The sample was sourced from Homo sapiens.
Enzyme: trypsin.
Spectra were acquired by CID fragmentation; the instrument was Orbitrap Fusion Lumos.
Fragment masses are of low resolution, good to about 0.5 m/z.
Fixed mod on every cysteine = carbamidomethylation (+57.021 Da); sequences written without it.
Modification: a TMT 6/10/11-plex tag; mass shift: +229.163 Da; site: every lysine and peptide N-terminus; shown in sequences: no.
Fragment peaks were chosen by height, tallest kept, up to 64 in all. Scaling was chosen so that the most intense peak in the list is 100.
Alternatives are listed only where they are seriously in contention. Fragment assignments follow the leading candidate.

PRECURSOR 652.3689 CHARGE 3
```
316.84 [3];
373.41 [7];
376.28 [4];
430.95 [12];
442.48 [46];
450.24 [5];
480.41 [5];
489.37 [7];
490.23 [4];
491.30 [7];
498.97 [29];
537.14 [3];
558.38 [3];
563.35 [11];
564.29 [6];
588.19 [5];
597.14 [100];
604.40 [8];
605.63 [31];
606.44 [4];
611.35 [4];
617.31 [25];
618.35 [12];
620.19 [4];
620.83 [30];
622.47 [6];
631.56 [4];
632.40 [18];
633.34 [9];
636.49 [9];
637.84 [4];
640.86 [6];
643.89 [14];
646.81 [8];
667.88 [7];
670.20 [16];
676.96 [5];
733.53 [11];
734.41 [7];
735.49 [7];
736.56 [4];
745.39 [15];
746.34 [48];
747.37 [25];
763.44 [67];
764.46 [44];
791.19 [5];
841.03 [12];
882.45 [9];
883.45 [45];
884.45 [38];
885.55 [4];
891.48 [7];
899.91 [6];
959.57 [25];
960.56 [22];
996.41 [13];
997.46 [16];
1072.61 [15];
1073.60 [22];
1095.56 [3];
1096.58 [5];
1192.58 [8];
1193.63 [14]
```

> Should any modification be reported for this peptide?
None.

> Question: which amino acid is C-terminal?
Arginine [R].

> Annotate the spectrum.
489.37 y4
617.31 y5
746.34 y6
883.45 y7
442.48 y7++
996.41 y8
498.97 y8++
1095.56 y9
1192.58 y10
597.14 y10++
450.24 b2
563.35 b3
763.44 b5
430.95 b6++
959.57 b7
480.41 b7++
1072.61 b8
605.63 b9++
670.20 b10++
632.40 b4-H2O
745.39 b5-H2O
882.45 b14-NH3++ or b14-H2O++
618.35 y5 M+1
633.34 b4-H2O M+1
747.37 y6 M+1

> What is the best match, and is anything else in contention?
GYISIPVIHEQNVTR - 99%

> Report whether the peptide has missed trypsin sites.
It has none.